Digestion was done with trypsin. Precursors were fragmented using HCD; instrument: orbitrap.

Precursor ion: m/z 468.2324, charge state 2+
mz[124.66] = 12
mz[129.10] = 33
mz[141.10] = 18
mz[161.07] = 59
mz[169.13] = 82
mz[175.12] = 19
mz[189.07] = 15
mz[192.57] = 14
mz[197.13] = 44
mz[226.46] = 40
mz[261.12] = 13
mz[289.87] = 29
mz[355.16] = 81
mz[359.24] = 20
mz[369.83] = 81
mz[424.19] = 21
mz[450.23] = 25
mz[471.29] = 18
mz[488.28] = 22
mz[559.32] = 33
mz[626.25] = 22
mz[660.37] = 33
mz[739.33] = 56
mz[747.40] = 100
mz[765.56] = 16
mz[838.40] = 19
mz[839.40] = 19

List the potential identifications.
- GMSTAEAIR - 0.99

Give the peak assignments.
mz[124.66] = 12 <?>
mz[129.10] = 33 <?>
mz[141.10] = 18 <?>
mz[161.07] = 59 <a2+>
mz[169.13] = 82 <?>
mz[175.12] = 19 <y1+>
mz[189.07] = 15 <b2+>
mz[192.57] = 14 <?>
mz[197.13] = 44 <?>
mz[226.46] = 40 <?>
mz[261.12] = 13 <?>
mz[289.87] = 29 <?>
mz[355.16] = 81 <?>
mz[359.24] = 20 <y3+>
mz[369.83] = 81 <?>
mz[424.19] = 21 <?>
mz[450.23] = 25 <?>
mz[471.29] = 18 <?>
mz[488.28] = 22 <y4+>
mz[559.32] = 33 <y5+>
mz[626.25] = 22 <?>
mz[660.37] = 33 <y6+>
mz[739.33] = 56 <?>
mz[747.40] = 100 <y7+>
mz[765.56] = 16 <?>
mz[838.40] = 19 <?>
mz[839.40] = 19 <?>

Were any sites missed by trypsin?
Zero missed sites.